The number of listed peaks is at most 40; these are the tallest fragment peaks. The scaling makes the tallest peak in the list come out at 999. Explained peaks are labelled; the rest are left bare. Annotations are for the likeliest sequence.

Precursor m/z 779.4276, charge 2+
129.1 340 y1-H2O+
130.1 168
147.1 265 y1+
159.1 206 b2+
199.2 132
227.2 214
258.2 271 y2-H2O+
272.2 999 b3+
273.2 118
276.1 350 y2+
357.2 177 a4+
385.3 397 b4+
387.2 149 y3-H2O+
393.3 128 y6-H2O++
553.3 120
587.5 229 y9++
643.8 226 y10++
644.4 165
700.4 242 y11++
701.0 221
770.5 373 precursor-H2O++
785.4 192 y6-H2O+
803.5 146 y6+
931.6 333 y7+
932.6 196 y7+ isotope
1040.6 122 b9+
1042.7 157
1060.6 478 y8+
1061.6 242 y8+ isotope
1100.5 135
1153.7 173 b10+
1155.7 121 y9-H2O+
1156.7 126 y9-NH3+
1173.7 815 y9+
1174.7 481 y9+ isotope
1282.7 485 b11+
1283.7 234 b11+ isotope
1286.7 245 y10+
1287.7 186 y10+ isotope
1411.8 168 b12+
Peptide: SALIIEQRELEEK
Est. probability: 99%
Calculated monoisotopic mass: 1556.8410 Da
Explained intensity: 86%
Protein: Protein Shroom4 (Shroom4, Q1W617)
Taxon: Mus musculus
Observed mass: 1556.841 Da
Order taken from the database: S1-A2, R8-E9

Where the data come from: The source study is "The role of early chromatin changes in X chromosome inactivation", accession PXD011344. Sample source (organism): Mus musculus. The proteins underwent trypsin digestion. Spectra were recorded on Orbitrap Fusion using HCD fragmentation. Low-resolution MS/MS; allow 0.5 m/z on fragment masses.